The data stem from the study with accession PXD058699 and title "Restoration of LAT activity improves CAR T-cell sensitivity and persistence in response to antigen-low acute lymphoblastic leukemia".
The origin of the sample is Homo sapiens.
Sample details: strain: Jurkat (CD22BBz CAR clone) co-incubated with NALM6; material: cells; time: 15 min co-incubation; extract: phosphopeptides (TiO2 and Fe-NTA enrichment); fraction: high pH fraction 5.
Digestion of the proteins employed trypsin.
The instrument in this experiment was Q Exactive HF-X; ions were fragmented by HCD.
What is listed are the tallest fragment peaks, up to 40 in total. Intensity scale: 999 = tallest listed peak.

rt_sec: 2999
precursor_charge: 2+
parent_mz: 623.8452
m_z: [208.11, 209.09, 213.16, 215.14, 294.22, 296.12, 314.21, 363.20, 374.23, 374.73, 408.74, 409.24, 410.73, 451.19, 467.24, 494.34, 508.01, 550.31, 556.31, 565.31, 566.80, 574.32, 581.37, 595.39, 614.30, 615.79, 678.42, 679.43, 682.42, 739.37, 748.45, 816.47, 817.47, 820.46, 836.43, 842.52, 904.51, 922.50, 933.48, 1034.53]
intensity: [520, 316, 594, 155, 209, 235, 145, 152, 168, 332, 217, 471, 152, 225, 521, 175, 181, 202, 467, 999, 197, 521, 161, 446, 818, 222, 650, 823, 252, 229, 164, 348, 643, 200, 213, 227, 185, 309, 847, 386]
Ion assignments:
- 836.43: y7
- 933.48: y8 +P
- 467.24: y8++
- 1034.53: y9 +T
- 574.32: y10++ +L
- 213.16: b2 +VL
- 314.21: b3 +T
- 565.31: y10-H2O++
Suggested sequence: VLTPEEQLADK[Label:2H(4)] [75%]; none of these [25%]
Measured neutral mass: 1245.676 Da